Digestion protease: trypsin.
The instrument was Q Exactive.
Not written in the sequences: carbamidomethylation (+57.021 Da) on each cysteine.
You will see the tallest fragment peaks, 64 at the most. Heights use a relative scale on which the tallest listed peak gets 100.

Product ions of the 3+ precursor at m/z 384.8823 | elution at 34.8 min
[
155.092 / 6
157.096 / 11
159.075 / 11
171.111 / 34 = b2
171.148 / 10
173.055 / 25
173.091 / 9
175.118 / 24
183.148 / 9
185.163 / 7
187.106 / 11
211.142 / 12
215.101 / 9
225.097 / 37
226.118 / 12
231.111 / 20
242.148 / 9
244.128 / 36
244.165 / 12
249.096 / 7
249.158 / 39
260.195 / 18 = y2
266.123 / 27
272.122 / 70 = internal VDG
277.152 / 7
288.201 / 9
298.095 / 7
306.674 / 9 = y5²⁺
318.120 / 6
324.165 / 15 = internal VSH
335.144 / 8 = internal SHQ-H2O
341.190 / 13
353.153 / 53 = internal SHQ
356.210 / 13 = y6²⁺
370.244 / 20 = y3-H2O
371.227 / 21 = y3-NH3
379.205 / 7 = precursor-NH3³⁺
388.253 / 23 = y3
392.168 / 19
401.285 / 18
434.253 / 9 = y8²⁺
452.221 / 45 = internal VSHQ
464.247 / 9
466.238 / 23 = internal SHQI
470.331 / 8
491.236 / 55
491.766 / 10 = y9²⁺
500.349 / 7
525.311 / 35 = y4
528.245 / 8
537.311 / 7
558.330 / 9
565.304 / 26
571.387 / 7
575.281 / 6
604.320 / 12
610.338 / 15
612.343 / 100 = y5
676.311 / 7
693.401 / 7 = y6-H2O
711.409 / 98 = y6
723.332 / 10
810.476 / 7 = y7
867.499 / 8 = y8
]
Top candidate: AVDGVVSHQIK
Estimated probability: 0.99
Close rivals: -
Modified residues: none
Chemical formula: C50H85N15O16
Monoisotopic mass: 1151.6299 Da
Intensity explained: 51%
Bonds covered: 8 of 10
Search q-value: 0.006
Precursor neutral mass: 1151.625 Da
Specificity: one end was not made by the enzyme